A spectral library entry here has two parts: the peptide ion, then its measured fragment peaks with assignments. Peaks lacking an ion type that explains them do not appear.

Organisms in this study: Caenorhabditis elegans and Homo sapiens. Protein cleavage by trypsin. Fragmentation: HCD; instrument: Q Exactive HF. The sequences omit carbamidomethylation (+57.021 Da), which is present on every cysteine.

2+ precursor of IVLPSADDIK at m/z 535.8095
BEGIN PEAKS
84.081 / 11.5 (imm(K-NH3)),
86.097 / 90.0 (imm(L/I)),
88.040 / 6.2 (imm(D)),
129.102 / 22.5 (y1-H2O),
130.086 / 19.5 (y1-NH3),
147.113 / 44.4 (y1),
157.097 / 3.8 (internal-PS-CO),
167.082 / 3.4 (internal-PS-H2O),
183.149 / 12.0 (internal-LP-CO),
185.092 / 7.8 (internal-PS),
185.165 / 100.0 (a2),
187.070 / 2.6 (internal-AD),
211.144 / 18.7 (internal-LP),
213.160 / 91.7 (b2),
238.119 / 3.1 (internal-PSA-H2O),
256.128 / 4.4 (internal-PSA),
260.197 / 23.3 (y2),
326.243 / 3.8 (b3),
373.190 / 24.8 (y7^2+),
375.224 / 7.3 (y3),
389.128 / 3.8 (internal-SADD),
486.184 / 43.6 (internal-PSADD),
490.250 / 3.9 (y4),
561.289 / 4.9 (y5),
599.267 / 12.5 (internal-PSADDI),
630.315 / 4.0 (y6-H2O),
648.322 / 14.8 (y6),
745.374 / 50.8 (y7),
858.458 / 14.6 (y8)
END PEAKS
Assignment confidence: 99%

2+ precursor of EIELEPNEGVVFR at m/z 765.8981
BEGIN PEAKS
120.081 / 68.8 (imm(F)),
158.093 / 3.7 (y1-NH3),
175.119 / 17.0 (y1),
212.103 / 4.5 (internal-PN),
215.139 / 55.3 (a2),
219.150 / 4.9 (internal-VF-CO),
225.123 / 27.6 (b2-H2O),
243.134 / 34.5 (b2),
247.144 / 3.7 (internal-VF),
322.187 / 5.8 (y2),
341.145 / 3.8 (internal-EPN),
354.166 / 23.7 (b3-H2O),
372.177 / 28.7 (b3),
398.168 / 3.1 (internal-PNEG),
421.254 / 7.6 (y3),
459.246 / 9.8 (y8^2+),
467.251 / 2.8 (b4-H2O),
485.260 / 2.7 (b4),
497.236 / 2.9 (internal-PNEGV),
577.348 / 12.7 (y5),
900.459 / 4.4 (y8-NH3),
917.485 / 100.0 (y8),
1028.521 / 4.0 (y9-H2O),
1046.528 / 18.9 (y9),
1159.614 / 14.5 (y10),
1288.653 / 10.6 (y11)
END PEAKS
Assignment confidence: 99%

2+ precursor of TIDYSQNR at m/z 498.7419
BEGIN PEAKS
74.061 / 11.9 (a1),
84.045 / 9.8 (imm(Q-NH3)),
86.097 / 37.1 (imm(L/I)),
87.056 / 4.4 (imm(N)),
88.040 / 3.3 (imm(D)),
101.072 / 13.7 (imm(Q)),
112.087 / 4.2 (imm(R-NH3)),
136.076 / 26.4 (imm(Y)),
158.092 / 3.0 (y1-NH3),
175.119 / 23.4 (y1),
187.144 / 100.0 (a2),
197.128 / 4.9 (b2-H2O),
215.139 / 10.2 (b2),
330.165 / 4.0 (b3),
504.253 / 7.9 (y4),
667.318 / 13.2 (y5),
782.345 / 34.5 (y6)
END PEAKS
Assignment confidence: 95%

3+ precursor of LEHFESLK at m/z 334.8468
BEGIN PEAKS
74.061 / 3.5 (y1^2+),
84.045 / 9.5 (imm(E-H2O)),
84.081 / 33.6 (imm(K-NH3)),
86.097 / 100.0 (imm(L/I)),
101.108 / 1.9 (imm(K)),
102.056 / 9.8 (imm(E)),
110.072 / 23.2 (imm(H)),
120.081 / 35.1 (imm(F)),
129.102 / 37.1 (y1-H2O),
130.086 / 31.8 (y1-NH3),
147.113 / 42.1 (y1),
173.128 / 5.0 (internal-SL-CO),
183.113 / 2.2 (internal-SL-H2O),
201.124 / 6.4 (internal-SL),
215.139 / 2.0 (a2),
230.125 / 1.9 (y4-NH3^2+),
239.114 / 2.8 (internal-EH-CO),
249.098 / 25.2 (internal-EH-H2O),
249.124 / 1.9 (internal-FE-CO),
260.197 / 5.8 (y2),
267.109 / 15.0 (internal-EH),
277.120 / 3.6 (internal-FE),
285.135 / 2.3 (internal-HF),
346.140 / 3.4 (internal-FES-H2O),
347.229 / 8.8 (y3),
364.151 / 5.2 (internal-FES),
380.195 / 3.4 (b3),
380.703 / 11.3 (y6^2+),
396.168 / 5.9 (internal-EHF-H2O),
414.177 / 6.1 (internal-EHF),
436.219 / 7.7 (y7-H2O^2+),
458.260 / 3.2 (y4-H2O),
476.273 / 4.6 (y4),
543.223 / 1.9 (internal-EHFE),
623.340 / 10.4 (y5)
END PEAKS
Assignment confidence: 99%

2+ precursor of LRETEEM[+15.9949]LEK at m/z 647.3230
BEGIN PEAKS
102.055 / 12.7 (imm(E)),
129.102 / 32.3 (y1-H2O),
130.087 / 22.4 (y1-NH3),
147.113 / 42.1 (y1),
253.165 / 6.3 (b2-NH3),
258.144 / 24.0 (y2-H2O),
270.191 / 2.2 (b2),
276.155 / 18.0 (y2),
370.684 / 3.7 (b6-H2O^2+),
379.682 / 3.8 (b6^2+),
389.239 / 6.7 (y3),
444.197 / 4.4 (b7-H2O^2+),
453.210 / 8.5 (b7^2+),
472.278 / 2.1 (y4-CH4SO),
500.278 / 1.8 (b4),
518.270 / 2.1 (y4-H2O),
536.274 / 2.0 (y4),
601.319 / 3.0 (y5-CH4SO),
615.323 / 100.0 (p-CH4SO^2+),
629.326 / 13.5 (b5),
638.306 / 4.9 (p-H2O^2+),
730.359 / 2.9 (y6-CH4SO),
758.369 / 17.7 (b6),
841.409 / 11.5 (b7-CH4SO),
905.403 / 13.3 (b7),
954.494 / 8.9 (b8-CH4SO),
990.494 / 6.9 (a8),
1018.471 / 4.3 (b8),
1024.435 / 2.0 (y8),
1083.532 / 13.9 (b9-CH4SO),
1147.511 / 4.8 (b9)
END PEAKS
Assignment confidence: 99%